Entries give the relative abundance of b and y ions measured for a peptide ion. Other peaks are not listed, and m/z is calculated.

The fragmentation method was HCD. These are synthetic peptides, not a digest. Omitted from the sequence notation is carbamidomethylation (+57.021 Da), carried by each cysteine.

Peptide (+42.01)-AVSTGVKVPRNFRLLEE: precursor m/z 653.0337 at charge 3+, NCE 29
<pre>
213.123;21.0 = b2+
300.155;6.0 = b3+
458.225;2.0 = b5+
519.309;1.0 = b10++
557.293;1.0 = b6+
576.330;3.0 = b11++
587.322;7.0 = y9++
636.857;8.0 = y10++
700.904;15.0 = y11++
750.438;9.0 = y12++
778.949;47.0 = y13++
829.473;49.0 = y14++
872.989;100.0 = y15++
922.523;14.0 = y16++
</pre>

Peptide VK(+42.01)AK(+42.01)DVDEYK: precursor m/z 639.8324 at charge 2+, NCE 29
<pre>
147.113;9.0 = y1+
270.181;44.0 = b2+
310.176;12.0 = y2+
341.218;12.0 = b3+
439.219;6.0 = y3+
511.324;1.0 = b4+
554.246;8.0 = y4+
590.298;39.0 = y9++
626.351;4.0 = b5+
653.314;9.0 = y5+
725.419;3.0 = b6+
768.341;17.0 = y6+
938.447;23.0 = y7+
969.489;1.0 = b8+
1009.484;100.0 = y8+
1179.589;6.0 = y9+
</pre>

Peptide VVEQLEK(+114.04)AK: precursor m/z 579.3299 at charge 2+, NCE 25
<pre>
147.113;7.0 = y1+
199.144;51.0 = b2+
218.150;8.0 = y2+
328.187;12.0 = b3+
415.740;3.0 = y6++
456.245;10.0 = b4+
460.288;14.0 = y3+
480.261;33.0 = y7++
529.796;21.0 = y8++
569.329;10.0 = b5+
589.330;37.0 = y4+
698.372;4.0 = b6+
702.414;33.0 = y5+
830.473;34.0 = y6+
940.510;5.0 = b7+
959.516;100.0 = y7+
1011.547;6.0 = b8+
1058.584;8.0 = y8+
</pre>

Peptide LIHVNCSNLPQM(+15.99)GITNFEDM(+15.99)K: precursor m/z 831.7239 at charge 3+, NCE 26
<pre>
147.113;4.4 = y1+
294.148;15.6 = y2+
364.234;10.0 = b3+
409.175;8.9 = y3+
463.303;8.9 = b4+
469.729;7.8 = b8++
526.271;10.0 = b9++
538.218;7.8 = y4+
574.798;2.2 = b10++
577.346;2.2 = b5+
609.263;6.7 = y10++
638.827;5.6 = b11++
685.286;7.8 = y5+
712.345;8.9 = b12++
721.818;100.0 = y12++
737.376;2.2 = b6+
740.855;7.8 = b13++
778.360;8.9 = y13++
797.397;6.7 = b14++
799.329;11.1 = y6+
824.408;4.4 = b7+
900.377;41.1 = y7+
938.451;35.5 = b8+
978.477;5.6 = b17++
1013.461;5.6 = y8+
1051.535;88.9 = b9+
1070.482;22.2 = y9+
1217.518;12.2 = y10+
1276.647;4.4 = b11+
1442.629;8.9 = y12+
</pre>

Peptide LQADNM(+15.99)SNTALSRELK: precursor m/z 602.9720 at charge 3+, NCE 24
<pre>
242.150;21.0 = b2+
260.197;2.0 = y2+
313.187;2.0 = b3+
559.812;2.0 = y10++
633.330;1.0 = y11++
690.351;7.0 = y12++
745.457;1.0 = y6+
747.865;13.0 = y13++
774.360;4.0 = b14++
783.383;100.0 = y14++
847.412;9.0 = y15++
</pre>